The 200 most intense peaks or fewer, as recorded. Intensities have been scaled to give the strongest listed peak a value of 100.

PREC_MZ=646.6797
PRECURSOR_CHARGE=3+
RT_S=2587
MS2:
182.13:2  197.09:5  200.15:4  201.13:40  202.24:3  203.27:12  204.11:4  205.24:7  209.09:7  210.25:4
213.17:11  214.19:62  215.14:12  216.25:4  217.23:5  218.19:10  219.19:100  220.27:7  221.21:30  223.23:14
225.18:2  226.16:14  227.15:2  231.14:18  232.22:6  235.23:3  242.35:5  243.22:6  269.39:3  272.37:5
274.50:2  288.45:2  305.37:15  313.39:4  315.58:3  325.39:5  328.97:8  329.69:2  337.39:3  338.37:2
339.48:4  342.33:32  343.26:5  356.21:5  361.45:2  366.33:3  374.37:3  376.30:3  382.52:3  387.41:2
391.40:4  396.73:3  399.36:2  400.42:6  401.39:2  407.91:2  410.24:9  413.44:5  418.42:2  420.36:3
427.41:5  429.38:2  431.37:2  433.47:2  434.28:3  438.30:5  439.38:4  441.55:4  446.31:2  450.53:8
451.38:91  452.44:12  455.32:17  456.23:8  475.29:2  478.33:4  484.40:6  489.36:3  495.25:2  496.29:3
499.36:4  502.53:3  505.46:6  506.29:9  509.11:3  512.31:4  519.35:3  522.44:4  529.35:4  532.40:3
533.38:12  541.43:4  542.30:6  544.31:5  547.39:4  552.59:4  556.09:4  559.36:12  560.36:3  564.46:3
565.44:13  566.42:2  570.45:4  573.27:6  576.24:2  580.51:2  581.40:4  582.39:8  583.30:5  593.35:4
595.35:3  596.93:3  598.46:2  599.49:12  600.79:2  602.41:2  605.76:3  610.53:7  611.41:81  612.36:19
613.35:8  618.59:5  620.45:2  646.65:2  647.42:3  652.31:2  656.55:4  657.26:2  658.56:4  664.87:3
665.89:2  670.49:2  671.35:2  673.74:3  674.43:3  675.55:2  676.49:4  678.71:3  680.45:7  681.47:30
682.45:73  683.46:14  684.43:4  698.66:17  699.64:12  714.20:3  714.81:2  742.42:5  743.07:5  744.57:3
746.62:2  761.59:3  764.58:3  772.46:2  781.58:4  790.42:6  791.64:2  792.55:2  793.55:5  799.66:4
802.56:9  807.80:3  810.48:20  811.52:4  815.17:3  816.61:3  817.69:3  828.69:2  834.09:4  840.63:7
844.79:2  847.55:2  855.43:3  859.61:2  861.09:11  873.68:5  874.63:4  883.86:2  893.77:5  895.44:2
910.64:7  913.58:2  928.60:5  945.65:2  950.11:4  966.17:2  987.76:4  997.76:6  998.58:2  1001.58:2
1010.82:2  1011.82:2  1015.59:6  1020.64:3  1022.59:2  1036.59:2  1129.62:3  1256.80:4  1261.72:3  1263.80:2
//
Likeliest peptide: VNQIGSVTESLQAC(cam)K(itraq8) (75%); or VNQIGSVTESIQAC(cam)K(itraq8) (25%)
The sequence fits with Ile and with Leu.
Observed mass: 1937.017 Da
Peak assignments (best match):
y1	451.38
y1 2+	226.16
y2	611.41
y3	682.45
y4	810.48
b2	214.19
b3	342.33
b4	455.32
b5	512.31
b6	599.49
b9	928.60
b10	1015.59
b12	1256.80
y1 isotope	452.44
y2 isotope	612.36
y3 isotope	683.46
y4 isotope	811.52

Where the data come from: Material from Rattus rattus was analysed. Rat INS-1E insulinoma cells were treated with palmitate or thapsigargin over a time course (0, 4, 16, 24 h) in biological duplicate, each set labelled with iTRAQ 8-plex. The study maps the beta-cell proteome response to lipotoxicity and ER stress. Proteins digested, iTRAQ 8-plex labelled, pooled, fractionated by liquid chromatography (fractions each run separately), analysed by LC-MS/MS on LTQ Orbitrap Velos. Digested with trypsin. Acquired on LTQ Orbitrap Velos with CID. Low-resolution MS/MS; allow 0.5 m/z on fragment masses.